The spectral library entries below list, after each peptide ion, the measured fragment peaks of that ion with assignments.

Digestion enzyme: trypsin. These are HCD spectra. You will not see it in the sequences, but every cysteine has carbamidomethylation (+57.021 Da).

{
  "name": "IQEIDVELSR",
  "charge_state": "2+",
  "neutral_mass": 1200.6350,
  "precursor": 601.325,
  "mz": [1090.525, 1088.557, 1071.534, 1028.480, 960.498, 942.489, 917.513, 916.512, 914.432, 831.456, 827.398, 803.424, 718.372, 712.379, 704.357, 686.350, 677.361, 659.350, 641.334, 631.355, 603.346, 568.261, 560.284, 549.314, 546.287, 535.778, 504.278, 469.197, 457.228, 450.244, 414.160, 397.280, 380.192, 375.235, 371.192, 362.183, 354.166, 348.188, 344.145, 322.188, 284.196, 262.151, 258.108, 245.125, 242.150, 241.081, 240.098, 239.175, 230.113, 229.118, 227.175, 225.123, 215.139, 212.104, 208.096, 201.123, 199.180, 197.128, 187.107, 175.119, 171.113, 167.081, 158.092, 143.117],
  "intensity": [3, 10, 19, 3, 100, 11, 11, 10, 8, 43, 6, 19, 50, 17, 29, 3, 9, 9, 3, 2, 39, 2, 2, 14, 9, 22, 19, 3, 2, 12, 3, 3, 13, 13, 22, 5, 5, 5, 4, 5, 19, 4, 9, 3, 35, 3, 2, 4, 6, 4, 3, 16, 3, 8, 6, 2, 4, 2, 2, 11, 7, 2, 2, 4],
  "label": ["", "y9", "y9-NH3", "", "y8", "y8-H2O", "", "", "", "y7", "", "", "y6", "", "", "", "", "", "", "", "y5", "", "", "", "", "y9-H2O^2+", "y4", "", "internal EIDV", "", "", "", "", "y3", "b3", "", "b3-NH3", "", "internal DVE", "", "", "y2", "internal QE", "y2-NH3", "b2", "", "internal QE-H2O", "", "internal QE-CO", "internal ID", "", "b2-NH3", "", "", "", "internal LS", "", "", "", "y1", "", "", "y1-NH3", ""]
}
Assignment confidence: very high